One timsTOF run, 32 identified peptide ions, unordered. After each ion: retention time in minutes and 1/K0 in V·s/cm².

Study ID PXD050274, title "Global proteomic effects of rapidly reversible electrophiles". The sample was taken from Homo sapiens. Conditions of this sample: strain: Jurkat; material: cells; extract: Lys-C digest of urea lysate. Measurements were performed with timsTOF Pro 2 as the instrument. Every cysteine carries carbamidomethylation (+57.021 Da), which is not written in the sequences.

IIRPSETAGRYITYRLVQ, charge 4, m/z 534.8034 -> 1/K0 0.852, RT 31.4 min
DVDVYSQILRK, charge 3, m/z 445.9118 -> 1/K0 0.725, RT 32.1 min
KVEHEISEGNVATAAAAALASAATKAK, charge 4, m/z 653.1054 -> 1/K0 0.967, RT 35.9 min
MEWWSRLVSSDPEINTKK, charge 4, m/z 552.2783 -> 1/K0 0.761, RT 37.3 min
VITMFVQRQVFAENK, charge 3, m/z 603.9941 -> 1/K0 0.825, RT 34.3 min
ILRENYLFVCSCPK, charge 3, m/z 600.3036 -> 1/K0 0.824, RT 31.9 min
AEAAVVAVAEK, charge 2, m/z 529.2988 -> 1/K0 0.847, RT 23.8 min
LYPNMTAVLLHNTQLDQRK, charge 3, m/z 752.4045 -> 1/K0 0.965, RT 36.0 min
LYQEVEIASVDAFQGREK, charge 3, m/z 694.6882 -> 1/K0 0.966, RT 34.6 min
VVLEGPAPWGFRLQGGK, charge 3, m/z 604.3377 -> 1/K0 0.869, RT 38.2 min
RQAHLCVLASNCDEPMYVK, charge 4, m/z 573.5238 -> 1/K0 0.880, RT 27.6 min
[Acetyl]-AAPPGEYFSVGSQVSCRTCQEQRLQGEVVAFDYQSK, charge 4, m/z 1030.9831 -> 1/K0 1.138, RT 39.4 min
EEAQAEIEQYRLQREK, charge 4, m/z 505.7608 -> 1/K0 0.765, RT 24.0 min
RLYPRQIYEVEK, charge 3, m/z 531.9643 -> 1/K0 0.830, RT 24.0 min
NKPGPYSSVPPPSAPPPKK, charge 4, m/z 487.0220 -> 1/K0 0.778, RT 19.6 min
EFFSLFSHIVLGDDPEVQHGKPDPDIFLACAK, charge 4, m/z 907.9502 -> 1/K0 1.022, RT 47.7 min
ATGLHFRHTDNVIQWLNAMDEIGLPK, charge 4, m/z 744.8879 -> 1/K0 0.950, RT 44.6 min
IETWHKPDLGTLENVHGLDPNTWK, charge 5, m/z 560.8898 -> 1/K0 0.870, RT 36.3 min
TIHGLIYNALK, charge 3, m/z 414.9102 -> 1/K0 0.737, RT 31.5 min
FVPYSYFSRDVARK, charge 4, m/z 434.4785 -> 1/K0 0.708, RT 30.1 min
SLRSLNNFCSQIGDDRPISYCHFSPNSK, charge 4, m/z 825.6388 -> 1/K0 0.984, RT 31.7 min
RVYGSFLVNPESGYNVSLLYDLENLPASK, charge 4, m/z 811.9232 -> 1/K0 1.021, RT 48.4 min
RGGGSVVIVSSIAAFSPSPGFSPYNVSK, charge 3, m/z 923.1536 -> 1/K0 0.975, RT 42.2 min
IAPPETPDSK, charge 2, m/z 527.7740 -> 1/K0 0.809, RT 20.4 min
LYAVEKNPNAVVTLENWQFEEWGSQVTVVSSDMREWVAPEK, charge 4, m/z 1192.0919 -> 1/K0 1.169, RT 50.9 min
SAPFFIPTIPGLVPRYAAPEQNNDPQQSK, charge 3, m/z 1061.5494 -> 1/K0 1.023, RT 46.0 min
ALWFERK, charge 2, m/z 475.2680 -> 1/K0 0.801, RT 28.9 min
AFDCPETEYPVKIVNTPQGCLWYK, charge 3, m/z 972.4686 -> 1/K0 0.995, RT 38.9 min
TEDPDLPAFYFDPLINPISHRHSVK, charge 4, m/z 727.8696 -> 1/K0 0.917, RT 41.4 min
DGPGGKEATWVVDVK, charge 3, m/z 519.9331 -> 1/K0 0.775, RT 30.2 min
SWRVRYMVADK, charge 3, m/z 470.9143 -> 1/K0 0.709, RT 25.1 min
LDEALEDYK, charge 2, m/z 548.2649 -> 1/K0 0.846, RT 26.3 min